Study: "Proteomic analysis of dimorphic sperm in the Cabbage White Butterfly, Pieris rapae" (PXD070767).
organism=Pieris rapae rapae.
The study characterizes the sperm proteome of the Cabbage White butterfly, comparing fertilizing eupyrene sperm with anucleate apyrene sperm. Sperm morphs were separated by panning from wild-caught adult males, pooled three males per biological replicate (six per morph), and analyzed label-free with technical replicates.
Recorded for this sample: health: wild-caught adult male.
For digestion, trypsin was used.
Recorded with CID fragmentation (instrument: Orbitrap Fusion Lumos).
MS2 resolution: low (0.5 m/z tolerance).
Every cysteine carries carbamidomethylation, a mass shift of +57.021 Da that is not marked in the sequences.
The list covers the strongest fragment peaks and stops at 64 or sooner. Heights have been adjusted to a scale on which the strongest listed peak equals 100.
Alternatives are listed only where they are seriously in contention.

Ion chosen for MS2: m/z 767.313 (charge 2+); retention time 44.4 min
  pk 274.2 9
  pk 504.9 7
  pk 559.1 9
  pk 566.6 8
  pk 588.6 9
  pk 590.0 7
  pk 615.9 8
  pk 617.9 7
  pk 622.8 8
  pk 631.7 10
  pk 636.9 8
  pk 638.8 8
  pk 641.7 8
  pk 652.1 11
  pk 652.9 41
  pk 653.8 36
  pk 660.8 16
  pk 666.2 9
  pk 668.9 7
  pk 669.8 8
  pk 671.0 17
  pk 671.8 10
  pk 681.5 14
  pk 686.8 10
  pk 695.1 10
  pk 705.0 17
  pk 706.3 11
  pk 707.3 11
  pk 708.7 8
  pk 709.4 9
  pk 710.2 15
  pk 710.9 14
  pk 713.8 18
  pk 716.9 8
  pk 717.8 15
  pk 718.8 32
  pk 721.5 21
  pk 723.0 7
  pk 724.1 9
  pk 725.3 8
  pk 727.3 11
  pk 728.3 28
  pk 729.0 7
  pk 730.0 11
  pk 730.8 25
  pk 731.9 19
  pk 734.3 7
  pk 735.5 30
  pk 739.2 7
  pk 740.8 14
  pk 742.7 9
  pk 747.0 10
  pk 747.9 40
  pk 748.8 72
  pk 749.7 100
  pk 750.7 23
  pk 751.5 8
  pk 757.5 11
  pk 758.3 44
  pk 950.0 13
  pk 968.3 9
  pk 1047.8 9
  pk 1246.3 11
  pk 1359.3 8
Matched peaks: 274.2: y2 +VR, 559.1: y5 +EGV, 706.3: y6 +M[Oxidation], 968.3: y8 +M[Oxidation]D, 1246.3: y10 +DY, 681.5: y11++ +D, 716.9: y12++ +A, 1359.3: b12, 695.1: b6-H2O, 758.3: precursor-H2O++
Peptide: TADDYM[Oxidation]DM[Oxidation]EGVVR - fairly high
Mods: oxidation on M6 and oxidation on M8 | Formula: C61H96N16O26S2 | Theoretical neutral mass: 1532.6123 Da | Intensity explained: 13% | Cleavages seen: 8 of 12